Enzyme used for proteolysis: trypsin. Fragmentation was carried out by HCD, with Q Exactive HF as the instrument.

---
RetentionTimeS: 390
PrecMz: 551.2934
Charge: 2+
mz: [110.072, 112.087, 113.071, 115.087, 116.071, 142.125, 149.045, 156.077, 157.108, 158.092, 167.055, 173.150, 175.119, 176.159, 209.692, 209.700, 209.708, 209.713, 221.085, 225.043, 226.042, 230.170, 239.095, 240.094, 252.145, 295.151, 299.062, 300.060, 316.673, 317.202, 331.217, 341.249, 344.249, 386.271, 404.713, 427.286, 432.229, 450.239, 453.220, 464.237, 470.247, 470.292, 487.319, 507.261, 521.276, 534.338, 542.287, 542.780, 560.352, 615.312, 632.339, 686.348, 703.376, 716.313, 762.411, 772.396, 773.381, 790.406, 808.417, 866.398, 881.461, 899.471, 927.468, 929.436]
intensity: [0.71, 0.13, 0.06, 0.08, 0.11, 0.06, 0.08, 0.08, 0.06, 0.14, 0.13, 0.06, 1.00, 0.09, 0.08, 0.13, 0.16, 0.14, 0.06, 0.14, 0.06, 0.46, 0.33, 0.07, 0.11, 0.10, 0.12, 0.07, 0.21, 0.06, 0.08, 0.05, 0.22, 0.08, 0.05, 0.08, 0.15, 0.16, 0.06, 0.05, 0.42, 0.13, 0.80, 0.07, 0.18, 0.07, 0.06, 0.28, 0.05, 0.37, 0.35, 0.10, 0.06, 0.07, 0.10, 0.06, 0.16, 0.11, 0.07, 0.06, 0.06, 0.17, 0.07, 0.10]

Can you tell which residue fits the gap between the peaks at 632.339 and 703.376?
Gap: 71.037 | Match: alanine (A) | Residue mass: 71.037

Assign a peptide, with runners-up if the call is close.
1. (tmt)-RMDASHR	fairly confident

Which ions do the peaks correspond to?
y1 (175.119) | immonium H (110.072) | whole tag (230.170) | y4 (470.247) | b3-NH3 (615.312) | b3 (632.339) | p-NH3²⁺ (542.780) | a6 (899.471) | b5-NH3 (773.381) | y1-NH3 (158.092) | immonium R-NH3 (112.087) | b5 (790.406) | b4-NH3 (686.348) | a5 (762.411) | y2-NH3 (295.151) | b1 (386.271) | b6 (927.468) | y6 (716.313) | b5-H2O (772.396) | y4-NH3 (453.220) | y1-H2O (157.108) | p-H2O²⁺ (542.287) | b4 (703.376) | b6²⁺ (464.237)

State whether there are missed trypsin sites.
Cleavage did not occur after R1; the total is 1.

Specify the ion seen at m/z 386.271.
The m/z 386.271 peak is b1, meaning the first residue (R), charge 1+.